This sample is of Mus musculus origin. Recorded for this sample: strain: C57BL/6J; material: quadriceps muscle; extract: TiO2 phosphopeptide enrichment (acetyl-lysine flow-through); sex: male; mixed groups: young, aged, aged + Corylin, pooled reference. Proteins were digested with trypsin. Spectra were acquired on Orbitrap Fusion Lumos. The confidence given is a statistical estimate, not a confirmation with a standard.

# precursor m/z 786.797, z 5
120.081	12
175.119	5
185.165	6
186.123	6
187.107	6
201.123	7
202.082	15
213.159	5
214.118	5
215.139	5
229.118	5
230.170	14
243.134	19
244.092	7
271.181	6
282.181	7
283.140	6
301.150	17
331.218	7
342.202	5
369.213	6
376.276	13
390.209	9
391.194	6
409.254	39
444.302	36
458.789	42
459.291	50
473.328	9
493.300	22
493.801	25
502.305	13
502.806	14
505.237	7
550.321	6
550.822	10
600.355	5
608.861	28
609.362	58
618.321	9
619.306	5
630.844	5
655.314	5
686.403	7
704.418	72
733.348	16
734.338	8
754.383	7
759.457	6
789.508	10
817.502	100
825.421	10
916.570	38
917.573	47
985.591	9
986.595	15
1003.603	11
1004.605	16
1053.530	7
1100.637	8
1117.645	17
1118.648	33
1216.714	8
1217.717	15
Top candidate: [TMT6plex]-TLPYLVSNVIELLDVDPNDQEEDGANIDLDSQR with an M+1 precursor, 65%; else [TMT6plex]-TLPYLVSNVIELLDVDPN[Deamidated]DQEEDGANIDLDSQR, 10%; else [TMT6plex]-TLPYLVSNVIELLDVDPNDQ[Deamidated]EEDGANIDLDSQR, 10%; else [TMT6plex]-TLPYLVSNVIELLDVDPNDQEEDGAN[Deamidated]IDLDSQR, 5%; else something unlisted, 10%
Neutral mass: 3928.949 Da (M+1 peak)
Fragment matches, assuming the first:
120.081	12 unknown
175.119	5 y1
185.165	6 unknown
186.123	6 unknown
187.107	6 unknown
201.123	7 unknown
202.082	15 unknown
213.159	5 unknown
214.118	5 unknown
215.139	5 unknown
229.118	5 unknown
230.170	14 intact tag
243.134	19 unknown
244.092	7 int(DGA)
271.181	6 unknown
282.181	7 unknown
283.140	6 unknown
301.150	17 y5-NH3²⁺
331.218	7 b1
342.202	5 int(VIE)
369.213	6 unknown
376.276	13 unknown
390.209	9 y3
391.194	6 unknown
409.254	39 unknown
444.302	36 b2
458.789	42 unknown
459.291	50 unknown
473.328	9 unknown
493.300	22 unknown
493.801	25 unknown
502.305	13 unknown
502.806	14 unknown
505.237	7 y4
550.321	6 unknown
550.822	10 unknown
600.355	5 unknown
608.861	28 unknown
609.362	58 unknown
618.321	9 y5
619.306	5 unknown
630.844	5 unknown
655.314	5 unknown
686.403	7 b4-H2O
704.418	72 b4
733.348	16 y6
734.338	8 unknown
754.383	7 unknown
759.457	6 unknown
789.508	10 a5
817.502	100 b5
825.421	10 unknown
916.570	38 b6
917.573	47 b6 13C
985.591	9 b7-H2O
986.595	15 b7-H2O 13C
1003.603	11 b7
1004.605	16 b7 13C
1053.530	7 unknown
1100.637	8 unknown
1117.645	17 b8
1118.648	33 b8 13C
1216.714	8 b9
1217.717	15 b9 13C